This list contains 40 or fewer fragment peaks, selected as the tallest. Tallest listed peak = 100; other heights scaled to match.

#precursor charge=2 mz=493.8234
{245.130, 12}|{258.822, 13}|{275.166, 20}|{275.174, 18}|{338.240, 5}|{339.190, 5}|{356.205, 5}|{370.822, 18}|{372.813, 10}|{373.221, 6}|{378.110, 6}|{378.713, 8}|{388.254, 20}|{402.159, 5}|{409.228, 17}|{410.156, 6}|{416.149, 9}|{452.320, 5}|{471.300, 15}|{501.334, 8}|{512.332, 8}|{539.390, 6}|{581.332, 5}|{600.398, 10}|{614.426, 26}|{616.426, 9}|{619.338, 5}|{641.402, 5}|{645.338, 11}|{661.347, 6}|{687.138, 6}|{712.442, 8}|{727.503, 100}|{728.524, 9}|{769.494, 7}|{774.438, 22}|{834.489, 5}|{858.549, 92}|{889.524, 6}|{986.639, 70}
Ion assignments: 275.17 -> y3, 388.25 -> y4, 501.33 -> y5, 614.43 -> y6, 727.50 -> y7, 858.55 -> y8, 373.22 -> b3, 769.49 -> b7, 356.21 -> b3-NH3, 986.64 -> prec, 245.13 -> ML internal, 471.30 -> MLLL internal
Sequences that fit:
  KMLLLLGAK (99%)
Modified residues: none
Monoisotopic mass: 985.6358 Da
Precursor error: -3.6 ppm
Share of listed intensity explained: 60%
Bond coverage: 7 of 8
Protein: cysteine synthase (CCNA_03740, A0A0H3CE62)
Location: 124-132
Taxon: Caulobacter vibrioides
Neutral mass: 985.632 Da
Residues the ladder does not order: A8-K9

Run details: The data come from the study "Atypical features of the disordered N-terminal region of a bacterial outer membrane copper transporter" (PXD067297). The sample analysed here came from Caulobacter vibrioides NA1000. The proteins had been digested by trypsin. Acquisition was done on timsTOF Pro.